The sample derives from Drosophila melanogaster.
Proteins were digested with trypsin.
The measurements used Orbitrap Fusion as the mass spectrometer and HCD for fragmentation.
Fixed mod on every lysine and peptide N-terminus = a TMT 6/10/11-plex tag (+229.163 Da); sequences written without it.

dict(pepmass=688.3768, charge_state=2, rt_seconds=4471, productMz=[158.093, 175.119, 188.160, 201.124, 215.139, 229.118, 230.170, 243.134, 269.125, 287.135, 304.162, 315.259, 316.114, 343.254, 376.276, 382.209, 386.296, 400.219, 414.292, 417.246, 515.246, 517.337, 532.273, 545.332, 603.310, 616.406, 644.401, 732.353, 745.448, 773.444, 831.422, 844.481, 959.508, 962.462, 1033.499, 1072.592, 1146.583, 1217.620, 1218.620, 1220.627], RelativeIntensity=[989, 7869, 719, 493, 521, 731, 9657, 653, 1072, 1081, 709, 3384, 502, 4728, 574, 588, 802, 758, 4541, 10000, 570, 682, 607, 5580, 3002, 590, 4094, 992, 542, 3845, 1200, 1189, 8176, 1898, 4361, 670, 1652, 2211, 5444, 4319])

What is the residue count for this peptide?
10 residues.

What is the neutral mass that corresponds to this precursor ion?
A neutral mass of 1374.739 Da follows from (m/z − 1.00728) × 2.

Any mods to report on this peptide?
No, nothing to report.

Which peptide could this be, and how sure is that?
{"LAMVEADLER": "confident, 99%"}

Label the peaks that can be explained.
{"y1-NH3": 158.093, "y1": 175.119, "internal-VE-CO": 201.124, "internal-LE-CO": 215.139, "internal-VE": 229.118, "tag ion": 230.170, "internal-LE": 243.134, "y2-NH3": 287.135, "y2": 304.162, "a1": 315.259, "internal-EAD": 316.114, "b1": 343.254, "a2": 386.296, "y3-NH3": 400.219, "b2": 414.292, "y3": 417.246, "y4-NH3": 515.246, "a3": 517.337, "y4": 532.273, "b3": 545.332, "y5": 603.310, "a4": 616.406, "b4": 644.401, "y6": 732.353, "a5": 745.448, "b5": 773.444, "y7": 831.422, "b6": 844.481, "b7": 959.508, "y8": 962.462, "y9": 1033.499, "b8": 1072.592}

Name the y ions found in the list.
y1, y2, y3, y4, y5, y6, y7, y8 and y9.

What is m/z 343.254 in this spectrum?
You are looking at b1 at m/z 343.254, which corresponds to the first residue (L), charge 1+.

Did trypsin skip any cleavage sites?
The peptide contains none.

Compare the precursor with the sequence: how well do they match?
With a calculated m/z of 688.3763, the error comes to +0.8 ppm.